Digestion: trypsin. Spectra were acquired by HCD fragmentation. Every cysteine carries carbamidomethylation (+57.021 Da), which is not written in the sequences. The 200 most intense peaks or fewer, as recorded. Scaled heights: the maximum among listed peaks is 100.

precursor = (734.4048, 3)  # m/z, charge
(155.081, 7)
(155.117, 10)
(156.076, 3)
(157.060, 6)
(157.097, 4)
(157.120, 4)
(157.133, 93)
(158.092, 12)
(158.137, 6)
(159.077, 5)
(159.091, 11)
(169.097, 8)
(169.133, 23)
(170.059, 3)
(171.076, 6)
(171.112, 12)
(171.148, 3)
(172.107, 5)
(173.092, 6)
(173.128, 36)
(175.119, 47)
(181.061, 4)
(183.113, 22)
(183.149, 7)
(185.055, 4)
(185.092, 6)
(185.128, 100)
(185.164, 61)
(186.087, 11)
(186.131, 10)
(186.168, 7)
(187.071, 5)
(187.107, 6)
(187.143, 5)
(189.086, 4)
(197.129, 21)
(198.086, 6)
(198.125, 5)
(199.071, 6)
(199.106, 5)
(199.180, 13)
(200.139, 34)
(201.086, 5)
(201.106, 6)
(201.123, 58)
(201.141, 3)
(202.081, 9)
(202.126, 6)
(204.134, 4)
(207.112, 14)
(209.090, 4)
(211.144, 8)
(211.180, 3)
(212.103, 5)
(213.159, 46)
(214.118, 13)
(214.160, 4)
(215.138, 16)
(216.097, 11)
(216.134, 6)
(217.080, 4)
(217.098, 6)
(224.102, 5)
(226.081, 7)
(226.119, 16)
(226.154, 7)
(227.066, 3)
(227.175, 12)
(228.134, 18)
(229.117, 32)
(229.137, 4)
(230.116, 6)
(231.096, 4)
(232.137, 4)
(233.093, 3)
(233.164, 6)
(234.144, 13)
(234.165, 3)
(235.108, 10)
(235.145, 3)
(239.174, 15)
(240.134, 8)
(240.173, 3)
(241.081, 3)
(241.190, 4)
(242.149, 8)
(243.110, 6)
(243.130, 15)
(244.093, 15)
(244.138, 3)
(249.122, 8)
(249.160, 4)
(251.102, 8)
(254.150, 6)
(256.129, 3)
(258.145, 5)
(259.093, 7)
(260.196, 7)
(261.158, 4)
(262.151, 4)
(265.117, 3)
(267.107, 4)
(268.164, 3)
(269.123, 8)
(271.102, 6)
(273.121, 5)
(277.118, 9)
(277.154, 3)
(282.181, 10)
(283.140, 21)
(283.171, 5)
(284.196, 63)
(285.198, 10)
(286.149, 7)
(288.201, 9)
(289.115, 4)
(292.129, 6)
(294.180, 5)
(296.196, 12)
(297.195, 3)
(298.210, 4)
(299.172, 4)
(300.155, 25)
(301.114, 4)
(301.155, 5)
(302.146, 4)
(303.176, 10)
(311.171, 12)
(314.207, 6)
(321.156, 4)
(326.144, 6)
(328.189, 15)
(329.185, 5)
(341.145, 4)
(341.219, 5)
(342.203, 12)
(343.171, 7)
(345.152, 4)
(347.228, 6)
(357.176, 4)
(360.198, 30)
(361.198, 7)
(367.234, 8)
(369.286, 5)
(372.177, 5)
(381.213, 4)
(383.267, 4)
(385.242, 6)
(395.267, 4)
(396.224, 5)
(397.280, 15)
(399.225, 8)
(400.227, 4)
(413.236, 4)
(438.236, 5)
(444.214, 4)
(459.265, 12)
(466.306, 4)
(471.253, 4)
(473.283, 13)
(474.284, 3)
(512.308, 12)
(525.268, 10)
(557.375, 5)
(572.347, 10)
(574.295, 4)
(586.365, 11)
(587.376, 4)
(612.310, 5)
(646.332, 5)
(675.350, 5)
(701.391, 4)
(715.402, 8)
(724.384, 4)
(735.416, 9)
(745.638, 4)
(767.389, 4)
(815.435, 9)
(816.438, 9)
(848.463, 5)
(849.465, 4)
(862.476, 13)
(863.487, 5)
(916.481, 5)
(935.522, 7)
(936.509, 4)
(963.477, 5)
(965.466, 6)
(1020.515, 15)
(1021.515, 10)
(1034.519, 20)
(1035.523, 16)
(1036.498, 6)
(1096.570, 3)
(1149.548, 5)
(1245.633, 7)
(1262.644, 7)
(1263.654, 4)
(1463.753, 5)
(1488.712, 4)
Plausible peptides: no reliable match
Neutral mass: 2200.193 Da